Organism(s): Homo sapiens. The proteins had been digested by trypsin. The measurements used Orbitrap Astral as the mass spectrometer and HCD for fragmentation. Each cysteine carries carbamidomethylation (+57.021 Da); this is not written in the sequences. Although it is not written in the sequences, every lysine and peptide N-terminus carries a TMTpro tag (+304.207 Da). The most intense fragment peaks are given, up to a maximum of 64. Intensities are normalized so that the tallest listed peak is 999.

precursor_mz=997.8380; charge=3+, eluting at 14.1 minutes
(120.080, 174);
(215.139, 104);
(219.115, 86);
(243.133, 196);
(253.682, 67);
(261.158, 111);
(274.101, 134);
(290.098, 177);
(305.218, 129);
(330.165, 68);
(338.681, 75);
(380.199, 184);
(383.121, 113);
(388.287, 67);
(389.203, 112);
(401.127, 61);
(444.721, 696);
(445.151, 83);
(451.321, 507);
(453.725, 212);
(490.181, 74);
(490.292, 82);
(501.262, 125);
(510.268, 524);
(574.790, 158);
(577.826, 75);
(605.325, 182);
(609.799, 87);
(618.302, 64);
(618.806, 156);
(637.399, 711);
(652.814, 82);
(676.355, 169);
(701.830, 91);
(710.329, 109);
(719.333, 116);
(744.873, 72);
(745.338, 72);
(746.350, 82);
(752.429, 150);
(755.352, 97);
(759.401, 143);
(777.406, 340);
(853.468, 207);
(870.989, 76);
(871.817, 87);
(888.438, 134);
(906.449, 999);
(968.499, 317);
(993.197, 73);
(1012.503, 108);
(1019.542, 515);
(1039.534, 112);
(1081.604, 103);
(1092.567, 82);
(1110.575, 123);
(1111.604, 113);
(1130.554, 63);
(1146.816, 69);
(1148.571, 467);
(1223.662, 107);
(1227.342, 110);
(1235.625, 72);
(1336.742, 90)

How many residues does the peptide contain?
Residues: 22.

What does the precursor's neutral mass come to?
M = (m/z − 1.00728) × 3 = 2990.492 Da.

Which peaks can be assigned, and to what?
451.32 is y1 +K, 637.40 is y2 +W, 752.43 is y3 +D, 853.47 is y4 +T, 968.50 is y5 +D, 1039.53 is y6 +A, 1110.58 is y7 +A, 1223.66 is y8 +L, 1336.74 is y9 +L, 490.29 is b2 +GQ, 605.33 is b3 +D, 676.36 is b4 +A, 777.41 is b5 +T, 906.45 is b6 +E, 1019.54 is b7 +L, 1148.57 is b8 +E, 1235.63 is b9 +S, 1092.57 is y7-H2O, 759.40 is b5-H2O, 888.44 is b6-H2O, 1130.55 is b8-H2O, 215.14 is int EL-CO, 219.12 is int AF, 243.13 is int EL, 261.16 is int FL, 274.10 is int SDA, 290.10 is int SSD, 330.17 is int LES, 120.08 is immonium F

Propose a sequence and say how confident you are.
  GQDATELESSDAFLLAADTDWK, probability 0.99

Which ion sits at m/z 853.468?
At m/z 853.468: y4, corresponding to the last 4 residues (TDWK), charge 1+.

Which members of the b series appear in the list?
b2, b3, b4, b5, b6, b7, b8 and b9.